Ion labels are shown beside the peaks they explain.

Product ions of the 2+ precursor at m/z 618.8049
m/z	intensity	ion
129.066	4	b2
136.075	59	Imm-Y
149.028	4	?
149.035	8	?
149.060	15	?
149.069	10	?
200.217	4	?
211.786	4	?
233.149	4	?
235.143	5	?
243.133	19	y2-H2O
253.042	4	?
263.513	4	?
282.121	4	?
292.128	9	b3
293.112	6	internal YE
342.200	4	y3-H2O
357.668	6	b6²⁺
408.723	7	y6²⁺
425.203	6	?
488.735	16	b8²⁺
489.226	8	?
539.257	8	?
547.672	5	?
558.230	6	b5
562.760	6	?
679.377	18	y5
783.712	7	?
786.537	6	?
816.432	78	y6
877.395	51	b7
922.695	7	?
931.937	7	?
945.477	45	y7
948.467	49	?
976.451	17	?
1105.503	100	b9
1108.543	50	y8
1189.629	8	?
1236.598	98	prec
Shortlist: {"GAYEHRYVEL": "99%"}
Modified residues: none; Chemical formula: C56H81N15O17; Share of listed intensity explained: 74%; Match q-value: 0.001; Source protein: Heterogeneous nuclear ribonucleoprotein H (HNRNPH1, P31943); Protein's organism: Homo sapiens; Precursor neutral mass: 1235.595 Da; Order not shown by the fragments: G1-A2

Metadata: The sample analysed here came from Homo sapiens. The peptides under study were measured in the absence of a protease digestion step. These spectra were measured on Orbitrap Fusion Lumos.